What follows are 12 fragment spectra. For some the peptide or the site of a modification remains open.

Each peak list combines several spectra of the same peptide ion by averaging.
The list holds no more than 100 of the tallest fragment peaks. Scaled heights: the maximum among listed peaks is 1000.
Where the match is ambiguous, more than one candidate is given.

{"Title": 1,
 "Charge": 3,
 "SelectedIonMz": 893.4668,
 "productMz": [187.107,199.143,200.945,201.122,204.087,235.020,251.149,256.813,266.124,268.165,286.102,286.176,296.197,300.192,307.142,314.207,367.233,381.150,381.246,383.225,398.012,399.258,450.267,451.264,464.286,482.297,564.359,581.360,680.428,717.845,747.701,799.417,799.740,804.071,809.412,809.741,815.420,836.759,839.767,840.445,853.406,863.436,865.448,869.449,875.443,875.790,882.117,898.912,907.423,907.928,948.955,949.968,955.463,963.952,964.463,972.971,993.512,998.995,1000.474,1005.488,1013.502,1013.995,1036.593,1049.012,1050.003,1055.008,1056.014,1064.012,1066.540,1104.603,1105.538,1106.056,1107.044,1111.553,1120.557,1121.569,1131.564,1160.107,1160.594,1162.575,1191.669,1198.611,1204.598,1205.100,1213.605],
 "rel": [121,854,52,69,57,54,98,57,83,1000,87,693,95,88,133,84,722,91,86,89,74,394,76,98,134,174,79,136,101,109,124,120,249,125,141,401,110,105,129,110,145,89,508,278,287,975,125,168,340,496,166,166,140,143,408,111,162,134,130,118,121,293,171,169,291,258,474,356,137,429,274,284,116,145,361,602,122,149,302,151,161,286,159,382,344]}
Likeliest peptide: VVSVLTVLHQDWLNGKEYK[+162.0528]C[+57.0215]K (confidence 40%); or VVSVLTVLHQDWLNGK[+162.0528]EYKC[+57.0215]K (confidence 15%); or VVSVLTVLHQDWLNGKEYKC[+57.0215]K[+162.0528] (confidence 5%)
The site of the modification is ambiguous.
Fragment matches (top candidate):
307.142,y2
199.143,b2
286.176,b3
1191.669,b11
1000.474,y6-NH3
268.165,b3-H2O
367.233,b4-H2O
581.360,b6-H2O
680.428,b7-H2O
296.197,internal VLT-H2O
300.192,internal SVL
314.207,internal VLT
381.150,internal HQD
399.258,internal VSVL
451.264,internal TVLH

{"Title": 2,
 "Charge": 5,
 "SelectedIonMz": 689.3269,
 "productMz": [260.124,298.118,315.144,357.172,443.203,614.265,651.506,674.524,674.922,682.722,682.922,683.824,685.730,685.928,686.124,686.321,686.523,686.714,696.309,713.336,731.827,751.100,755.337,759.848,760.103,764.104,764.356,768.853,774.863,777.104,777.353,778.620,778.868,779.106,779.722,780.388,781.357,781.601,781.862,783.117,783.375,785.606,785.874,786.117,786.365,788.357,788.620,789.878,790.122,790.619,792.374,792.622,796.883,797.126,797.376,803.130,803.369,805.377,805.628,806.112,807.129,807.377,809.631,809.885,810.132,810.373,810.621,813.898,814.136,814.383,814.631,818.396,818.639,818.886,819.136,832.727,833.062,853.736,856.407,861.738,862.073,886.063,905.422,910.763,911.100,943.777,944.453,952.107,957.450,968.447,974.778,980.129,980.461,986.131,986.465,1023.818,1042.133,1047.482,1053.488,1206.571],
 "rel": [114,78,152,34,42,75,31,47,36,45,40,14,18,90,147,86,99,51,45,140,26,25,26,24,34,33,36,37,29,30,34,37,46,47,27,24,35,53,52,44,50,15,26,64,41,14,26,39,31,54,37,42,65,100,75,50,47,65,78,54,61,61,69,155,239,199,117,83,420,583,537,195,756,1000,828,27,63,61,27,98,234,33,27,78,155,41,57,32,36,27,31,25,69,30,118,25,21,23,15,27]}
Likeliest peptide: WQQGNVFSC[+57.0215]SVMHEALHNHYTQKSLSLSPG (confidence 90%)
Fragment matches:
260.124,y3
832.727,y22+++
861.738,y23+++
910.763,y24+++
943.777,y25+++
315.144,b2
443.203,b3
614.265,b5
713.336,b6
298.118,b2-NH3
696.309,b6-NH3
685.730,precursor-H2O^5
685.928,precursor-NH3^5
686.124,precursor-NH3^5 iso1
686.321,precursor-NH3^5 iso2
686.523,precursor-NH3^5 iso3
833.062,y22+++ iso1
862.073,y23+++ iso1
911.100,y24+++ iso1

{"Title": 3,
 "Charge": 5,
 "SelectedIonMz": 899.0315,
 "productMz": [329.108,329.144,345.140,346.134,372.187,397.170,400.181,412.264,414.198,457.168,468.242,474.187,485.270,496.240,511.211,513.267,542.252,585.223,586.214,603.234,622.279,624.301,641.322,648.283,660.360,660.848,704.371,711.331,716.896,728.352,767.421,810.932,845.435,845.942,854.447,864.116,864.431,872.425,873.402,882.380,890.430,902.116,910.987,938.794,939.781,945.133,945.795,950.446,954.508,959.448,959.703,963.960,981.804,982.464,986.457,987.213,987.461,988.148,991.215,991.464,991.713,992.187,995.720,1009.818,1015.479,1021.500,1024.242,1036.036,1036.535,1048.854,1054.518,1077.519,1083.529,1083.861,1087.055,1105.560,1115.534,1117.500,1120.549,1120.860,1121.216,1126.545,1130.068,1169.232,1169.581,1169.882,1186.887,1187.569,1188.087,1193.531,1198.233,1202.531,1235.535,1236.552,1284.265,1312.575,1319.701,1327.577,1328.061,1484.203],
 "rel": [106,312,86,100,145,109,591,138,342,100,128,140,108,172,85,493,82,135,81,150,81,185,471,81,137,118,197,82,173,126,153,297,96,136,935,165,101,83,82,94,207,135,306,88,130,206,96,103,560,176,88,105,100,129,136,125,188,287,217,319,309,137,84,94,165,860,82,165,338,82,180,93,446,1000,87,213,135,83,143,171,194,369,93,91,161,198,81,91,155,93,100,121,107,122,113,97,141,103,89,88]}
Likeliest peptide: VDNALQSGNSQESVTEQDSKDSTYSLSSTLTLSKADYEKHK (confidence 99%)
Fragment matches:
412.264,y3
704.371,y5
890.430,y7
1105.560,y9
1319.701,y11
660.360,y11++
716.896,y12++
767.421,y13++
810.932,y14++
854.447,y15++
910.987,y16++
954.508,y17++
1036.036,y18++
1130.068,y20++
1187.569,y21++
902.116,y24+++
1021.500,y27+++
1054.518,y28+++
1083.529,y29+++
1126.545,y30+++
1169.232,y31+++
1198.233,y32+++
1284.265,y35+++
329.144,b3
400.181,b4
513.267,b5
641.322,b6
728.352,b7
986.457,b10
872.425,y7-H2O
873.402,y7-NH3
845.435,y15-H2O++
845.942,y15-NH3++
496.240,b5-NH3
624.301,b6-NH3
711.331,b7-NH3
882.380,b9-NH3
1312.575,b13-H2O
1202.531,b23-NH3++
1327.577,b25-NH3++
372.187,a4
485.270,a5
345.140,internal SQE
346.134,internal SGNS
414.198,internal DNAL
474.187,internal TEQD
1036.535,y18++ iso1
1083.861,y29+++ iso1
1169.581,y31+++ iso1
1188.087,y21++ iso1
1328.061,b25-NH3++ iso1

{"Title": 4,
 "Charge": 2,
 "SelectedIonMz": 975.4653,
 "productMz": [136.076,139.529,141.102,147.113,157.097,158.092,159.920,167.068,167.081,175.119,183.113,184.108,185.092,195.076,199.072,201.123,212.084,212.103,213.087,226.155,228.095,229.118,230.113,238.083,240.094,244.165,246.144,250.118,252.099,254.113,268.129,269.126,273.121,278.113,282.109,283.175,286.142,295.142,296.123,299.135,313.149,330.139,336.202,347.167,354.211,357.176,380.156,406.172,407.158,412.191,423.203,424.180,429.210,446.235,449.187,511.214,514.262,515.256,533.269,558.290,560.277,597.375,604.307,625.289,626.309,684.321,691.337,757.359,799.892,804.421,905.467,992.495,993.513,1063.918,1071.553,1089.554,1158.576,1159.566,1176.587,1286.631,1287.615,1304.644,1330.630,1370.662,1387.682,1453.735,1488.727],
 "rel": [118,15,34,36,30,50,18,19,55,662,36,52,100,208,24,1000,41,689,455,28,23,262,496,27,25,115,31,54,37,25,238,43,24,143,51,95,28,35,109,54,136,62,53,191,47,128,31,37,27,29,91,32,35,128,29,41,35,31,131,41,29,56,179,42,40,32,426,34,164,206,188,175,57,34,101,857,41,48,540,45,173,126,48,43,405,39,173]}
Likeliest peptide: DIQM[+57.0215]TQSPSTLSASVGDR (confidence 99%)
Fragment matches:
175.119,y1
347.167,y3
446.235,y4
533.269,y5
604.307,y6
691.337,y7
804.421,y8
905.467,y9
992.495,y10
1089.554,y11
1176.587,y12
1304.644,y13
229.118,b2
357.176,b3
158.092,y1-NH3
273.121,y2-NH3
330.139,y3-NH3
429.210,y4-NH3
515.256,y5-H2O
1158.576,y12-H2O
1159.566,y12-NH3
1286.631,y13-H2O
1287.615,y13-NH3
1387.682,y14-H2O
201.123,a2
157.097,internal VG
167.081,internal SP-H2O
185.092,internal SP
212.103,internal TQ-H2O
230.113,internal TQ
268.129,internal PST-H2O
286.142,internal PST
295.142,internal QSP-H2O
313.149,internal QSP
993.513,y10 iso1

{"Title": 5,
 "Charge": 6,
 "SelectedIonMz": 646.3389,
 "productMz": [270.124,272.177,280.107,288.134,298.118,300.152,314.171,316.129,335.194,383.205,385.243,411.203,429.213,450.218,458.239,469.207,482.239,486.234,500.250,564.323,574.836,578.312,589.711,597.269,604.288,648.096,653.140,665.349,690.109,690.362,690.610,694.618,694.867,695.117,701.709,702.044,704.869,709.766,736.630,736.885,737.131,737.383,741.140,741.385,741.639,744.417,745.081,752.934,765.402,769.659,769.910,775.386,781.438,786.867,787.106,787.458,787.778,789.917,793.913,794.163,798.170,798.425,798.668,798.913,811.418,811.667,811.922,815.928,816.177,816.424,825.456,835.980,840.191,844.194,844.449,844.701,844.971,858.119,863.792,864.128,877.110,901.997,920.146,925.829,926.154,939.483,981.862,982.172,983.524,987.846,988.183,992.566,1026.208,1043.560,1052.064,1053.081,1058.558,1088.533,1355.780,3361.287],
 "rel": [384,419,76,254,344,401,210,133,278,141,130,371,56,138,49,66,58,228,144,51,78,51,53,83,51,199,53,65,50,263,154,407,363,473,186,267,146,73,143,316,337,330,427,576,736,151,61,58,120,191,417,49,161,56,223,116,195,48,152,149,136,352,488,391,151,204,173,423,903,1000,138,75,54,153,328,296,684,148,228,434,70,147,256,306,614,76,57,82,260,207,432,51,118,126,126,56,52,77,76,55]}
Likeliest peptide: ALEWLADIWWDDKKHYNPSLKDRLTISKDTSK (confidence 99%)
Fragment matches:
335.194,y3
450.218,y4
578.312,y5
665.349,y6
992.566,y9
574.836,y10++
752.934,y13++
844.971,y15++
901.997,y16++
983.524,y17++
1052.064,y18++
701.709,y18+++
744.417,y19+++
787.106,y20+++
825.456,y21+++
863.792,y22+++
925.829,y23+++
987.846,y24+++
314.171,b3
500.250,b4
787.458,y14-H2O++
835.980,y15-H2O++
1043.560,y18-NH3++
482.239,b4-H2O
702.044,y18+++ iso1
864.128,y22+++ iso1
926.154,y23+++ iso1
988.183,y24+++ iso1

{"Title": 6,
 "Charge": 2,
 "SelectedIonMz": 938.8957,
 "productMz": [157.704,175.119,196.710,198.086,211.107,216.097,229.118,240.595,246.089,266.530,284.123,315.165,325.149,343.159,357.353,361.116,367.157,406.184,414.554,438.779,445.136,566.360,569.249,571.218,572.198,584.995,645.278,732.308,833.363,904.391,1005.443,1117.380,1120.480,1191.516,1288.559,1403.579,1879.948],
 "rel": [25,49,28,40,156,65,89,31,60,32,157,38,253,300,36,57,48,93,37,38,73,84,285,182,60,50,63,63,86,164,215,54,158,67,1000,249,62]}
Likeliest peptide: V[+27.9949]TNMDPADTATYYC[+57.0215]AR (confidence 99%)
Fragment matches:
175.119,y1
406.184,y3
569.249,y4
732.308,y5
833.363,y6
904.391,y7
1005.443,y8
1120.480,y9
1191.516,y10
1288.559,y11
1403.579,y12
229.118,b2
343.159,b3
211.107,b2-H2O
325.149,b3-H2O
571.218,b5-H2O
572.198,b5-NH3
315.165,a3
198.086,internal TN-H2O
216.097,internal TN
246.089,internal NM
284.123,internal DPA
361.116,internal NMD

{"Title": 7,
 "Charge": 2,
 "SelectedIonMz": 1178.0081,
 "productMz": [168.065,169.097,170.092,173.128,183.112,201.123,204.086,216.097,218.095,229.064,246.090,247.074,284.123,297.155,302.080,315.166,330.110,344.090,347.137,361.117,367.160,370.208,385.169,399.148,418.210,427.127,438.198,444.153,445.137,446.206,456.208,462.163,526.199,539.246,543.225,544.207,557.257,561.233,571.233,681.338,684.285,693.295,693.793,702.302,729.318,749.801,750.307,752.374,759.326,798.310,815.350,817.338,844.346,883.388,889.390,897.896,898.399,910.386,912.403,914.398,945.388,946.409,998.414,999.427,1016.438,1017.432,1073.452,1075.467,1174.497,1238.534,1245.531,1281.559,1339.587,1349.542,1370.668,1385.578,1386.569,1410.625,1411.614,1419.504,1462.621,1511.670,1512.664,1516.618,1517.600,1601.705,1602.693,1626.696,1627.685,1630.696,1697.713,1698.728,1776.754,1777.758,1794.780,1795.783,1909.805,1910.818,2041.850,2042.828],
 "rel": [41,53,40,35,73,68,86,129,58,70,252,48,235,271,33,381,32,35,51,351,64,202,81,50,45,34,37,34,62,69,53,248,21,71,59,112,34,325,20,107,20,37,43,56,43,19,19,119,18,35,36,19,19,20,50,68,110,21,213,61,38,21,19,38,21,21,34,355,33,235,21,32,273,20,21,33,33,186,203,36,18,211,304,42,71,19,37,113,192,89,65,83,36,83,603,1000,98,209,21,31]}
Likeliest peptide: VTNMDPADTATYYC[+57.0215]ARDMIF (confidence 99%)
Fragment matches:
681.338,y5
752.374,y6
912.403,y7
1075.467,y8
1238.534,y9
1339.587,y10
1410.625,y11
1511.670,y12
1626.696,y13
1697.713,y14
1794.780,y15
897.896,y15++
1909.805,y16
201.123,b2
315.166,b3
446.206,b4
561.233,b5
729.318,b7
844.346,b8
945.388,b9
1016.438,b10
1776.754,y15-H2O
1777.758,y15-NH3
889.390,y15-NH3++
946.409,y16-H2O++
183.112,b2-H2O
297.155,b3-H2O
543.225,b5-H2O
544.207,b5-NH3
998.414,b10-H2O
173.128,a2
418.210,a4
169.097,internal PA
216.097,internal TN
218.095,internal NM-CO
246.090,internal NM
247.074,internal MD
284.123,internal DPA
347.137,internal TNM
361.117,internal NMD
385.169,internal PADT
399.148,internal DPAD
456.208,internal PADTA
462.163,internal TNMD
557.257,internal PADTAT
898.399,y15++ iso1
1017.432,b10 iso1
1411.614,y11 iso1
1512.664,y12 iso1
1627.685,y13 iso1
1698.728,y14 iso1
1795.783,y15 iso1
1910.818,y16 iso1

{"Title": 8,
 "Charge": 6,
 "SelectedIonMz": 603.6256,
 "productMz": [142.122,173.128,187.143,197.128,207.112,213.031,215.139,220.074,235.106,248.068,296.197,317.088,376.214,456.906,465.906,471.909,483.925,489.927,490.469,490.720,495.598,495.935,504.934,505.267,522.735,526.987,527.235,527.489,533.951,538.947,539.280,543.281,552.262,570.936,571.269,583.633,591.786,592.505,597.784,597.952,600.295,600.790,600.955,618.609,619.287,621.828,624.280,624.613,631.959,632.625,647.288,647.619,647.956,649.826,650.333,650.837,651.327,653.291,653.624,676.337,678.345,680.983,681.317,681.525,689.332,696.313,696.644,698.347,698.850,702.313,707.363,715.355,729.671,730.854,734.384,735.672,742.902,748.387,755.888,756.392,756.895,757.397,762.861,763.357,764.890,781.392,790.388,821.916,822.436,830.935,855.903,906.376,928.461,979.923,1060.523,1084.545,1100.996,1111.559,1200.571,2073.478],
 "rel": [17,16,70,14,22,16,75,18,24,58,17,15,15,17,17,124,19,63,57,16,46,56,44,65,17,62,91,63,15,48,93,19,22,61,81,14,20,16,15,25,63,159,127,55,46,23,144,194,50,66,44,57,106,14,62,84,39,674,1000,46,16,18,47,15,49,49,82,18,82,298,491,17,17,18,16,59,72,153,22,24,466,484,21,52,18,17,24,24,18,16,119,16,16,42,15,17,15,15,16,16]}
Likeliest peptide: LTVDKSRWQQGNVFSC[+57.0215]SVM[+15.9949]HEALHNHYTQK (confidence 95%)
Fragment matches:
376.214,y3
539.280,y4
676.337,y5
790.388,y6
1111.559,y9
689.332,y11++
762.861,y12++
855.903,y14++
570.936,y14+++
624.280,y15+++
653.291,y16+++
702.313,y17+++
215.139,b2
621.828,b10++
650.333,b11++
707.363,b12++
471.909,b12+++
756.895,b13++
504.934,b13+++
698.347,b18+++
730.854,y12-CH4SO++
197.128,b2-H2O
296.197,b3-H2O
698.850,b12-NH3++
748.387,b13-NH3++
821.916,b14-NH3++
187.143,a2
600.790,precursor-NH3^6
207.112,internal FS-CO
220.074,internal SC[+57.0215]-CO
235.106,internal FS
248.068,internal SC[+57.0215]
505.267,b13+++ iso1
571.269,y14+++ iso1
600.955,precursor-NH3^6 iso1
624.613,y15+++ iso1
650.837,b11++ iso1
653.624,y16+++ iso1
757.397,b13++ iso1

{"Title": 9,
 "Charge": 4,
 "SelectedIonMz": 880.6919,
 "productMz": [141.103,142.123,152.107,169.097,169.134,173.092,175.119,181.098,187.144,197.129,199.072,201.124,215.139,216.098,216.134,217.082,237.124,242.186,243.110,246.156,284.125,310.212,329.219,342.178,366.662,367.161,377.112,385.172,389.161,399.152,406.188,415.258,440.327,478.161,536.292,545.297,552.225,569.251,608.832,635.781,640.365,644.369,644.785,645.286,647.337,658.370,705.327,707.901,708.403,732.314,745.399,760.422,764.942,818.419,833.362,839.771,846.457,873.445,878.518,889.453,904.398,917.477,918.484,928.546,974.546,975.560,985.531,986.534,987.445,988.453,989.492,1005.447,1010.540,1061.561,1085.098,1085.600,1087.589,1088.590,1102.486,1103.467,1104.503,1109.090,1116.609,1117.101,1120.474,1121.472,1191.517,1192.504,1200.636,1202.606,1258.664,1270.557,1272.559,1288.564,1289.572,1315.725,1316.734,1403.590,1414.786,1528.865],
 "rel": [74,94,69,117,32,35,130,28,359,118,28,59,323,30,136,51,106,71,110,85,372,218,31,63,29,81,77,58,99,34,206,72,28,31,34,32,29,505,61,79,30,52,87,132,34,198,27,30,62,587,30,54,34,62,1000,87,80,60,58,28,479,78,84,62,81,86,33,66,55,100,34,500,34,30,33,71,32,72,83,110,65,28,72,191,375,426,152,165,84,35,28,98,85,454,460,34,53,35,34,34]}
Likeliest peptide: LTISKDTSKNQVVLKVTNM[+15.9949]DPADTATYYC[+57.0215]AR (confidence 99%)
Fragment matches:
175.119,y1
246.156,y2
406.188,y3
569.251,y4
732.314,y5
366.662,y5++
833.362,y6
904.398,y7
1005.447,y8
1120.474,y9
1191.517,y10
1288.564,y11
644.785,y11++
1403.590,y12
215.139,b2
415.258,b4
658.370,b6
846.457,b8
974.546,b9
1088.590,b10
608.832,b11++
1315.725,b12
1414.786,b13
707.901,b13++
928.546,b17++
1116.609,b20++
1200.636,b22++
389.161,y3-NH3
552.225,y4-NH3
987.445,y8-H2O
1270.557,y11-H2O
635.781,y11-H2O++
197.129,b2-H2O
310.212,b3-H2O
640.365,b6-H2O
536.292,b10-NH3++
187.144,a2
141.103,internal PA-CO
169.097,internal PA
173.092,internal TA
199.072,internal DT-H2O
201.124,internal IS
216.098,internal TN
216.134,internal SK
217.082,internal DT
242.186,internal LK
243.110,internal NQ
284.125,internal DPA
329.219,internal ISK
342.178,internal NQV
377.112,internal NM[+15.9949]D
385.172,internal PADT
399.152,internal DPAD
440.327,internal VVLK
478.161,internal TNM[+15.9949]D
645.286,y11++ iso1
975.560,b9 iso1
1121.472,y9 iso1
1192.504,y10 iso1
1289.572,y11 iso1
1316.734,b12 iso1

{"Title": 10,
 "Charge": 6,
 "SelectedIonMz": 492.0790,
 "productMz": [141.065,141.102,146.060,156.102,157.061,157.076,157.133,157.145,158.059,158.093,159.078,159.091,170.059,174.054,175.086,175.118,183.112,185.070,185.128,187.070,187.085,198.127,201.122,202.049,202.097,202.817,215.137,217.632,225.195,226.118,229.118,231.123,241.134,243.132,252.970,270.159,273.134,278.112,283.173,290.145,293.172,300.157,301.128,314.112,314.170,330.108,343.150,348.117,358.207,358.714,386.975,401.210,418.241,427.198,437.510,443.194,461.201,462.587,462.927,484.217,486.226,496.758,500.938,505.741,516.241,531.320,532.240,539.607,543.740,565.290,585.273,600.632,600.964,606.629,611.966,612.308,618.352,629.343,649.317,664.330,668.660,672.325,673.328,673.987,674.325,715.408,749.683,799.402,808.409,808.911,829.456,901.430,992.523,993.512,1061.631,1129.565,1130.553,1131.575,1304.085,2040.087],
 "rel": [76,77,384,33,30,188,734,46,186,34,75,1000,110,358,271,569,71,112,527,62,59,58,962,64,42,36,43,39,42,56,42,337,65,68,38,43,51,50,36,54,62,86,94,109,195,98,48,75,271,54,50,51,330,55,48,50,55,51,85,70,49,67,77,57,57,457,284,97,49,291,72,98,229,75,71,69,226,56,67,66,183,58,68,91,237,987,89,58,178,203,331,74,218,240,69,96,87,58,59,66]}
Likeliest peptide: ALEW[+15.9949]LADIW[+15.9949]W[+15.9949]DDKKHYNPSLKDR (confidence 99%)
Fragment matches:
175.118,y1
290.145,y2
418.241,y3
531.320,y4
618.352,y5
715.408,y6
358.207,y6++
829.456,y7
992.523,y8
496.758,y8++
1129.565,y9
565.290,y9++
462.587,y11+++
500.938,y12+++
808.409,y13++
606.629,y14+++
673.987,y15+++
185.128,b2
314.170,b3
516.241,b4
1130.553,b9
158.093,y1-NH3
401.210,y3-NH3
799.402,y13-H2O++
901.430,b14-NH3++
157.133,a2
159.078,internal AD-CO
183.112,internal SL-H2O
187.070,internal AD
201.122,internal SL
215.137,internal LE-CO
229.118,internal DI
243.132,internal LE
273.134,internal HY-CO
278.112,internal YN
300.157,internal LAD
301.128,internal HY
159.091,W immonium
358.714,y6++ iso1
462.927,y11+++ iso1
808.911,y13++ iso1
993.512,y8 iso1
1131.575,b9 iso1

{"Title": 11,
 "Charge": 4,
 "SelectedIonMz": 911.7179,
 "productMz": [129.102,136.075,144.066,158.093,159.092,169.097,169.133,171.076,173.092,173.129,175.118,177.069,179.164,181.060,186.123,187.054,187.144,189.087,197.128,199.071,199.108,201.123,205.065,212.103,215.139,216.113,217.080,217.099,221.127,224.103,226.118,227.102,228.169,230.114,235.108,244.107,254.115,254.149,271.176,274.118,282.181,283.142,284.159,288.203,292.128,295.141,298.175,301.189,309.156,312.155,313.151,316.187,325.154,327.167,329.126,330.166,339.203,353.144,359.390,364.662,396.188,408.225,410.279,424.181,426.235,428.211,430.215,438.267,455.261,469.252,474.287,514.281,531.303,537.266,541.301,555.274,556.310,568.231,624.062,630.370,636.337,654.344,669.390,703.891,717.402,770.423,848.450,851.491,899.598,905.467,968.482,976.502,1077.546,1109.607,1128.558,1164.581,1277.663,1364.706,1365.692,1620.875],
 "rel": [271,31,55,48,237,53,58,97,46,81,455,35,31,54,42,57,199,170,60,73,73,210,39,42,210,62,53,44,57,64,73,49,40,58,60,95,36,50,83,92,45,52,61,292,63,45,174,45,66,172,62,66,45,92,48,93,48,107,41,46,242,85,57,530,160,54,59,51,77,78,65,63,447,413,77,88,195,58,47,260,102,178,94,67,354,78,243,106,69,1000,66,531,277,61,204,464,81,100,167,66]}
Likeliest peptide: ESGPALVKPTQTLTLTCTFSGFSLSTAGMSVGWIR (confidence 90%)
Fragment matches:
175.118,y1
288.203,y2
531.303,y4
630.370,y5
717.402,y6
848.450,y7
905.467,y8
976.502,y9
1077.546,y10
1164.581,y11
1277.663,y12
1364.706,y13
217.080,b2
555.274,b6
654.344,b7
158.093,y1-NH3
271.176,y2-NH3
514.281,y4-NH3
199.071,b2-H2O
353.144,b4-H2O
424.181,b5-H2O
537.266,b6-H2O
636.337,b7-H2O
1620.875,b16-NH3
189.087,a2
169.097,internal PA
173.092,internal TA
173.129,internal SL-CO
177.069,internal TC-CO
187.054,internal TC-H2O
187.144,internal TL-CO
197.128,internal TL-H2O
199.108,internal PT
201.123,internal SL
205.065,internal TC
212.103,internal TQ-H2O
215.139,internal TL
216.113,internal GW-CO
217.099,internal FS-H2O
226.118,internal GPA
228.169,internal VK
230.114,internal TQ
235.108,internal FS
244.107,internal GW
274.118,internal FSG-H2O
282.181,internal PAL
292.128,internal FSG
298.175,internal TLT-H2O
309.156,internal PTQ-H2O
313.151,internal SGPA
316.187,internal TLT
327.167,internal PTQ
339.203,internal GPAL
428.211,internal PTQT
430.215,internal SVGW
455.261,internal KPTQ
541.301,internal PTQTL
159.092,W immonium

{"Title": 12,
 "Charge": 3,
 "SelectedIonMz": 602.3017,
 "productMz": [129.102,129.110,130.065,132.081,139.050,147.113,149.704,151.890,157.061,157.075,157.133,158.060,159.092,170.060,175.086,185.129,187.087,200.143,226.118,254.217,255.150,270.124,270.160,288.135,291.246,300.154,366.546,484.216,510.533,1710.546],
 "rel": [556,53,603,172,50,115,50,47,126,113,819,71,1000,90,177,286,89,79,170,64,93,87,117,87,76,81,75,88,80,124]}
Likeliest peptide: ALEWLADIWWDDK[+15.9949]K (confidence 60%)
Fragment matches:
147.113,y1
185.129,b2
129.102,y1-H2O
157.133,a2
300.154,internal LAD
159.092,W immonium

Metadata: Ion dissociation was performed by HCD.